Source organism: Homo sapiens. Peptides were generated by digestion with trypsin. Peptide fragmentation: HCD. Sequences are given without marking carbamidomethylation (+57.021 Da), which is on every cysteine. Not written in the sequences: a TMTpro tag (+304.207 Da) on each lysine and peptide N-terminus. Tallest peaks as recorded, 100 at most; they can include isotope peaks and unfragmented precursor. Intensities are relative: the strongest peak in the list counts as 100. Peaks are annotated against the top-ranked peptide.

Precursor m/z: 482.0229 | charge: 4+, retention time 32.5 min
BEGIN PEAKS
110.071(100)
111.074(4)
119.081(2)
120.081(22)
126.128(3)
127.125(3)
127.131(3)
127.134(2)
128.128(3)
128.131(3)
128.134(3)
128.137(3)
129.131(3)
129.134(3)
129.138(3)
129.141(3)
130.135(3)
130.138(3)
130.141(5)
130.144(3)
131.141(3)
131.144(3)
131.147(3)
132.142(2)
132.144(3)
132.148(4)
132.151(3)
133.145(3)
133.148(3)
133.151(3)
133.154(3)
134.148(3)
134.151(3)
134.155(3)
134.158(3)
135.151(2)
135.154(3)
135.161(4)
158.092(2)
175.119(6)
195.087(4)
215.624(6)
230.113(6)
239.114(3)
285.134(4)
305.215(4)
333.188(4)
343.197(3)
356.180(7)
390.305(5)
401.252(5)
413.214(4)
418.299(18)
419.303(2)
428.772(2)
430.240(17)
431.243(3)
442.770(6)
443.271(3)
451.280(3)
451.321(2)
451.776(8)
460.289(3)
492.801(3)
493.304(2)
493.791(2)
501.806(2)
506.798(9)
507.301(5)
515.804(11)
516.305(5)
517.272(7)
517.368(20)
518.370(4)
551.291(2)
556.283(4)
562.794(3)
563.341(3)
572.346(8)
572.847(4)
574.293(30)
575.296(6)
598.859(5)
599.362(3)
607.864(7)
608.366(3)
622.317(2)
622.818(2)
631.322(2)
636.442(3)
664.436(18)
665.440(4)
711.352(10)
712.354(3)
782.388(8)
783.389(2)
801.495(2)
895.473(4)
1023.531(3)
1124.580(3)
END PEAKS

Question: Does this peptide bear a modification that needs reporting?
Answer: The answer is no.

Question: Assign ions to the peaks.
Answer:
- 110.071: H immonium
- 574.293: y6
- 120.081: F immonium
- 517.368: b2
- 418.299: b1
- 664.436: b3
- 430.240: y4
- 515.804: b6^2+
- 711.352: y7
- 506.798: b6-H2O^2+
- 572.346: b7^2+
- 451.776: b5^2+
- 782.388: y8
- 517.272: y5
- 356.180: y7^2+
- 607.864: b8^2+
- 575.296: y6 isotope
- 230.113: int. TQ
- 175.119: y1
- 215.624: y4^2+
- 442.770: b5-H2O^2+
- 130.141: reporter ion
- 401.252: b4^2+
- 598.859: b8-H2O^2+
- 507.301: b6-H2O^2+ isotope
- 516.305: b6^2+ isotope
- 390.305: a1
- 665.440: b3 isotope
- 111.074: H immonium isotope
- 895.473: y9
- 413.214: y4-NH3
- 333.188: y3
- 556.283: y6-H2O
- 132.148: reporter ion
- 572.847: b7^2+ isotope
- 135.161: reporter ion
- 305.215: cleaved tag
- 285.134: int. FH
- 195.087: int. HG
- 518.370: b2 isotope
- 562.794: y11^2+
- 129.134: reporter ion
- 134.148: reporter ion
- 130.138: reporter ion
- 431.243: y4 isotope
- 129.138: reporter ion
- 131.147: reporter ion
- 132.151: reporter ion
- 131.141: reporter ion
- 130.144: reporter ion
- 132.144: reporter ion
- 636.442: a3
- 127.125: reporter ion
- 131.144: reporter ion
- 128.134: reporter ion
- 133.148: reporter ion
- 129.141: reporter ion
- 130.135: reporter ion
- 239.114: int. HT
- 712.354: y7 isotope
- 134.151: reporter ion
- 563.341: b7-H2O^2+
- 608.366: b8^2+ isotope
- 127.131: reporter ion
- 599.362: b8-H2O^2+ isotope
- 1023.531: y10
- 343.197: int. TQL
- 1124.580: y11
- 133.145: reporter ion
- 135.154: reporter ion
- 129.131: reporter ion
- 128.128: reporter ion
- 128.131: reporter ion
- 134.155: reporter ion
- 128.137: reporter ion
- 133.151: reporter ion
- 133.154: reporter ion
- 126.128: reporter ion
- 443.271: b5-H2O^2+ isotope
- 134.158: reporter ion
- 127.134: reporter ion
- 132.142: reporter ion
- 158.092: y1-NH3
- 135.151: reporter ion
- 622.818: y12-H2O^2+ isotope
- 783.389: y8 isotope
- 419.303: b1 isotope
- 631.322: y12^2+
- 801.495: b4
- 622.317: y12-H2O^2+

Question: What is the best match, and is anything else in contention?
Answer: LVFHTQLAHGSPTGR (almost certain)

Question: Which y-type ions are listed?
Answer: y1, y3, y4, y5, y6, y7, y8, y9, y10, y11 and y12.